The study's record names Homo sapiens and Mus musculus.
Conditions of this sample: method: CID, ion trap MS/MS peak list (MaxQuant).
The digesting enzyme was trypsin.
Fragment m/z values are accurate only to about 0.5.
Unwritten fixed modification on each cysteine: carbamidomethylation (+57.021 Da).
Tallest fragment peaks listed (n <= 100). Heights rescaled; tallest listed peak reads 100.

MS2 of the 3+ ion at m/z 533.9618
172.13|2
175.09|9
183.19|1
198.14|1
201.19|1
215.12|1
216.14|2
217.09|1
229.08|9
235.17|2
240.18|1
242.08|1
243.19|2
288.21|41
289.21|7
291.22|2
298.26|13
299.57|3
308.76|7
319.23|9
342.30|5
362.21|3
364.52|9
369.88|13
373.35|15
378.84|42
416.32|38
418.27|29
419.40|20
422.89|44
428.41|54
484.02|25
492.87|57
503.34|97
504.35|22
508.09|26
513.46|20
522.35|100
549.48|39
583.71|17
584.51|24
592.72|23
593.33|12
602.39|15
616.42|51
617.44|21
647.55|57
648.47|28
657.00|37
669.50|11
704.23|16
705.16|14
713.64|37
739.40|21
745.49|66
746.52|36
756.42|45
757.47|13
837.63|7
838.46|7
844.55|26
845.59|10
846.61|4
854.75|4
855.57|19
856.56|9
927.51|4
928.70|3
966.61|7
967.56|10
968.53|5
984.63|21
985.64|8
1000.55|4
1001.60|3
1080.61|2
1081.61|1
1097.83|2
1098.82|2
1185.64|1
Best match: QLDDLK(carb)VELSQLR
Confidence: 90%
Molecular formula: C68H118N20O24
Calculated mass: 1598.8628 Da
Measured neutral mass: 1598.864 Da
Order not fixed by the main ion series: Q1-K6
Peak annotations: 175.09 [y1] | 288.21 [y2] | 308.76 [y5(2+)] | 369.88 [b6-H2O(2+)] | 373.35 [y6(2+)] | 378.84 [b6(2+)] | 416.32 [y3] | 422.89 [y7(2+)] | 428.41 [b7(2+)] | 484.02 [b8-H2O(2+)] | 492.87 [b8(2+)] | 503.34 [y4] | 504.35 [y4 isotope] | 549.48 [b9(2+)] | 592.72 [b10(2+)] | 616.42 [y5] | 617.44 [y5 isotope] | 657.00 [b11(2+)] | 713.64 [b12(2+)] | 739.40 [b6-NH3] | 745.49 [y6] | 746.52 [y6 isotope] | 756.42 [b6] | 757.47 [b6 isotope] | 838.46 [b7-NH3] | 844.55 [y7] | 845.59 [y7 isotope] | 855.57 [b7] | 856.56 [b7 isotope] | 966.61 [b8-H2O] | 984.63 [b8] | 985.64 [b8 isotope]